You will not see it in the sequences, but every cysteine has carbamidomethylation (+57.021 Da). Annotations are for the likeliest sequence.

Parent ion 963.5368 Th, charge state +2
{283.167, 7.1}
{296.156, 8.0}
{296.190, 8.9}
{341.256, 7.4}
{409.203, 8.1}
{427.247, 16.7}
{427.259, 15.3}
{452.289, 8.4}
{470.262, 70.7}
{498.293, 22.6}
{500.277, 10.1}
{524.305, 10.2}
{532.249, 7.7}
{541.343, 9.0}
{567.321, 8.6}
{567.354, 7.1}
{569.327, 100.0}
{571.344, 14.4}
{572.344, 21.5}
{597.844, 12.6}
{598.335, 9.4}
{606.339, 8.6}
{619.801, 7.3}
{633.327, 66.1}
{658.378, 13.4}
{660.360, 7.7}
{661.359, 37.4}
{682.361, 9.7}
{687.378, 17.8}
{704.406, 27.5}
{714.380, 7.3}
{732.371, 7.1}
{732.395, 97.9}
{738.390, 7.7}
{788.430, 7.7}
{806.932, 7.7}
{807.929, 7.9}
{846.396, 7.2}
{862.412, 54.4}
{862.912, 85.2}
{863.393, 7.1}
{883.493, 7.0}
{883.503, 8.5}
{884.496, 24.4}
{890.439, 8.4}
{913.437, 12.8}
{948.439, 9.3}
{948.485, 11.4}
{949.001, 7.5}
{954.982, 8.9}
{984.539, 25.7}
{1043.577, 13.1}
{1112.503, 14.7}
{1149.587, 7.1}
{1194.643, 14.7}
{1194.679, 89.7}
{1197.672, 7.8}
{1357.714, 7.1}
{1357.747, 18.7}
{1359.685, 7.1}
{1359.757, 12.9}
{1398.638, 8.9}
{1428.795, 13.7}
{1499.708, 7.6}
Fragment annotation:
ion	m/z
y5	571.344
y6	658.378
y8	883.493
y9	984.539
y11	1194.679
y11 2+	597.844
y12	1357.747
y13	1428.795
b4	427.259
b5	498.293
b6	569.327
b7	732.395
b10	1043.577
b7-H2O	714.380
Candidate sequences:
1) VEVVAAYPITPQSPVVEK, 90%
Formula: C89H144N20O27; Error: +4.2 ppm; Matched intensity: 37%; Bond coverage: 8 of 17; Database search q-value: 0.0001; From protein: Ketoisovalerate oxidoreductase subunit VorA (NEF87_002289, A0ABY6HU73); Precursor neutral mass: 1925.059 Da; Order not fixed by the main ion series: V1-V4, P8-I9, P11-Q12, P14-K18

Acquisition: Sample from Candidatus Lokiarchaeum ossiferum. Conditions of this sample: material: formaldehyde-crosslinked cell lysate; treatment: anti-Lokiactin antibody pull-down; extract: immunoprecipitation, on-bead digest. Enzyme used for proteolysis: trypsin. MS used: timsTOF HT.